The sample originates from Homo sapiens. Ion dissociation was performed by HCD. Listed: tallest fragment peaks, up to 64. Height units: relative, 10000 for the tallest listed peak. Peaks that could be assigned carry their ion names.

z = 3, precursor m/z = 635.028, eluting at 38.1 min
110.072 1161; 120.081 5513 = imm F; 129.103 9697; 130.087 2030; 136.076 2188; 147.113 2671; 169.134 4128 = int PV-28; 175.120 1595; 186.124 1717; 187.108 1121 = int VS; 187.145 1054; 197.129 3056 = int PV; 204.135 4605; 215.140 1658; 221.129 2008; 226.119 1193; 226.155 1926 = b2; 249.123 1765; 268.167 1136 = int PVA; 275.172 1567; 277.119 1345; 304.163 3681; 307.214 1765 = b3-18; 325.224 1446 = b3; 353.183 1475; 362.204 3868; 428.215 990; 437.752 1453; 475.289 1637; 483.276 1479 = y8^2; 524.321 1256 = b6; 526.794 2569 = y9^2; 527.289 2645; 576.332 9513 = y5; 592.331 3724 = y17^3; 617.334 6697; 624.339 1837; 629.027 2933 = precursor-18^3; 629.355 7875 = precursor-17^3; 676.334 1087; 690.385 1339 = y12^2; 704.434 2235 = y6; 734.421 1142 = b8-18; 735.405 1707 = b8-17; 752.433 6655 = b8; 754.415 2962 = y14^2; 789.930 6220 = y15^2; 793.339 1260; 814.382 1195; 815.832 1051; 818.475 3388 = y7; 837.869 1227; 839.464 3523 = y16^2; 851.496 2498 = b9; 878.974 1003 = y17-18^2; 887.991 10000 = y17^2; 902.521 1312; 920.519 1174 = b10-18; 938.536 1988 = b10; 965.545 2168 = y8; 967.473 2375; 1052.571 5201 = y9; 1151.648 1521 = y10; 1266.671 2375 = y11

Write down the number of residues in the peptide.
Its length is 18 residues.

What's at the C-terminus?
S, that is, serine.

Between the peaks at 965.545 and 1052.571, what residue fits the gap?
Measured gap 87.026 versus residue mass 87.032: a match to serine (S).

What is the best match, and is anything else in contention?
1) KPVAGALDVSFNKFIPLS | very high, 99%